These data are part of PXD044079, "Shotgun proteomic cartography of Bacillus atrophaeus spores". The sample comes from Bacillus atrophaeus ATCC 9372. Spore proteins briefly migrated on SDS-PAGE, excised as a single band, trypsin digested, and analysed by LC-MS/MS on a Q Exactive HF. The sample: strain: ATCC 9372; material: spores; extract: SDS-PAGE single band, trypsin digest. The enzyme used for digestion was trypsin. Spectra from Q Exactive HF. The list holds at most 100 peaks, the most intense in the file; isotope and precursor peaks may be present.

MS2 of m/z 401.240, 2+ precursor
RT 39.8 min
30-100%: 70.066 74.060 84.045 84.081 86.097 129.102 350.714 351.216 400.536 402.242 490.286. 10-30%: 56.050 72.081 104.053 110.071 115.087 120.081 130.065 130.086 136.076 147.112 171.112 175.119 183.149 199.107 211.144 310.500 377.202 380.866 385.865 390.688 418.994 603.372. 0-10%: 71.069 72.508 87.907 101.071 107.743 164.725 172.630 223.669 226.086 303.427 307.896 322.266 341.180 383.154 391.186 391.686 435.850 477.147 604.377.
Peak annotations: y1 +K at 147.112 | y3 +TE at 377.202 | y4 +L at 490.286 | y5 +L at 603.372 | y6 2+ +P at 350.714 | b2 +TP at 199.107 | y1-H2O at 129.102 | y1-NH3 at 130.086 | a1 at 74.060 | a2 at 171.112 | int(PL-CO) at 183.149 | int(PL) at 211.144 | Imm-P at 70.066 | Imm-E-H2O at 84.045 | Imm-K-NH3 at 84.081 | Imm-L/I at 86.097 | Imm-P isotope at 71.069 | y6 2+ isotope at 351.216 | y5 isotope at 604.377
Rank 1: TPLLTEK (probable); alternatively TPLITEK (outside chance)
I/L variants: identical fragment masses.
Modifications: none
Elemental formula: C36H64N8O12
Calculated monoisotopic mass: 800.4644 Da
Share of listed intensity explained: 61%
Observed mass: 800.465 Da
Order not fixed by the main ion series: T5-E6